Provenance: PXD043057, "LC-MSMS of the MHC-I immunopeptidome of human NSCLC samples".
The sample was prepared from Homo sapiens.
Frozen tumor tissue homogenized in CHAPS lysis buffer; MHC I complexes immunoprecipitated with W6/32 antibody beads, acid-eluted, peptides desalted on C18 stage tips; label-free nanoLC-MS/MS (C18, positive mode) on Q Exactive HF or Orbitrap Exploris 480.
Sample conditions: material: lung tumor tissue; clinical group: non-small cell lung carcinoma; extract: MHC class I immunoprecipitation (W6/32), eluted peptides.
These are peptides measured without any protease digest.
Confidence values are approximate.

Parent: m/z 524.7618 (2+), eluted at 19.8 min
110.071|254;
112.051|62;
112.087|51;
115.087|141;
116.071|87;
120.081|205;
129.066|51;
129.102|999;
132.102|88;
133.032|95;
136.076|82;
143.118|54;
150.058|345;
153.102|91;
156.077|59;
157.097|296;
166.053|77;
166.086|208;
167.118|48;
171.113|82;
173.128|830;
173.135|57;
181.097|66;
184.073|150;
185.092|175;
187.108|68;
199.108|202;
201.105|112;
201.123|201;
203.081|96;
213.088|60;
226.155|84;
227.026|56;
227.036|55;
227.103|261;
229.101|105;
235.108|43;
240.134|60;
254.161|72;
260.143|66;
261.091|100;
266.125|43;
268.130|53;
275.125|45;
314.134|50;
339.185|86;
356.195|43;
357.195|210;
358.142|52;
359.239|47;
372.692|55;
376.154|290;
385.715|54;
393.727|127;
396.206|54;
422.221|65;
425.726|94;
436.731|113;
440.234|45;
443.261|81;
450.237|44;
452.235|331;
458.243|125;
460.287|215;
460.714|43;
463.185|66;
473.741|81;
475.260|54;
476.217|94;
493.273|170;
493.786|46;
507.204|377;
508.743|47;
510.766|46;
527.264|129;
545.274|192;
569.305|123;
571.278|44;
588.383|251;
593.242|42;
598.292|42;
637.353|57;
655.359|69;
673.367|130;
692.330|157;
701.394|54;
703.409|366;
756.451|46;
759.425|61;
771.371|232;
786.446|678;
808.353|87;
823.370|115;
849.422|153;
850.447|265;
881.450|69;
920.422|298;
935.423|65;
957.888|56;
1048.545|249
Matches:
- KPMKTSPEM - 98%
Modified residues: none; Elemental formula: C44H77N11O14S2; Precursor mass error: -0.2 ppm; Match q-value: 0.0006; Source protein: Proliferation marker protein Ki-67 (MKI67, P46013); Protein positions: 3123-3131; Taxon: Homo sapiens
Identified fragments:
150.058,y1
226.155,b2
261.091,y2-18
339.185,b3-18
357.195,b3
358.142,y3-18
376.154,y3
385.715,b7^2
450.237,b8^2
460.714,y8^2
463.185,y4
655.359,b6-18
673.367,b6
692.330,y6
823.370,y7
881.450,b8-18
920.422,y8